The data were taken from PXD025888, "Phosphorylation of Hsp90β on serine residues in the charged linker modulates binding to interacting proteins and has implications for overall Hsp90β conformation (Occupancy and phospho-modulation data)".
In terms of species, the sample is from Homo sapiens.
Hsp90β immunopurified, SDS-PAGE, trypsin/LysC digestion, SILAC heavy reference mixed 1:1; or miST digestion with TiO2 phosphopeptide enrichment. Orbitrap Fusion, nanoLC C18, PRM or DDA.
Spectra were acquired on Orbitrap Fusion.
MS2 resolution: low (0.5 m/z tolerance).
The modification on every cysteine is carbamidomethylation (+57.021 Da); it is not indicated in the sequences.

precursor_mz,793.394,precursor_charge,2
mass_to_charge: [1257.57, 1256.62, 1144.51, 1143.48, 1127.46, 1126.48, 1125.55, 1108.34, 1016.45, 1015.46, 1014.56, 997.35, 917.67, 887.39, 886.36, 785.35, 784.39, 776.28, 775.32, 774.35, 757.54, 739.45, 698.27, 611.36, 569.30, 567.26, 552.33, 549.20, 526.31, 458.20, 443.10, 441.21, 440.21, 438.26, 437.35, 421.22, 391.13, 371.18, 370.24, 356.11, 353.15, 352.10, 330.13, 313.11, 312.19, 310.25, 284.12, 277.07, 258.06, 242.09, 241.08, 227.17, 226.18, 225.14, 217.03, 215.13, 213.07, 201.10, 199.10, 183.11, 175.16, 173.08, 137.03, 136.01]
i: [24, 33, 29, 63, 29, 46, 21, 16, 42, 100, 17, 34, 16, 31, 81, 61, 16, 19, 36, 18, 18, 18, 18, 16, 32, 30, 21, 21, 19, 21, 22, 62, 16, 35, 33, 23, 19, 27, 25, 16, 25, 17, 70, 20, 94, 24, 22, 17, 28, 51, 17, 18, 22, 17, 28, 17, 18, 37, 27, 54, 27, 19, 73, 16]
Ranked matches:
#1 LSELQETSEQAQSK(+8.01) (prob. 99%)
Organism: Homo sapiens
Order not fixed by the main ion series: L1-S2, S13-K14
Peak labels: 1015.46: y9, 312.19: b3-H2O, 886.36: y8, 137.03: y1-H2O, 330.13: b3, 1143.48: y10, 441.21: y4, 785.35: y7, 183.11: b2-H2O, 242.09: y2, 1016.45: y9 isotope, 201.10: b2, 1256.62: y11, 569.30: y5, 887.39: y8 isotope, 1144.51: y10 isotope, 370.24: y3, 353.15: y3-NH3, 1257.57: y11 isotope, 443.10: b4, 552.33: y5-NH3, 173.08: a2, 698.27: y6, 352.10: y3-H2O, 225.14: y2-NH3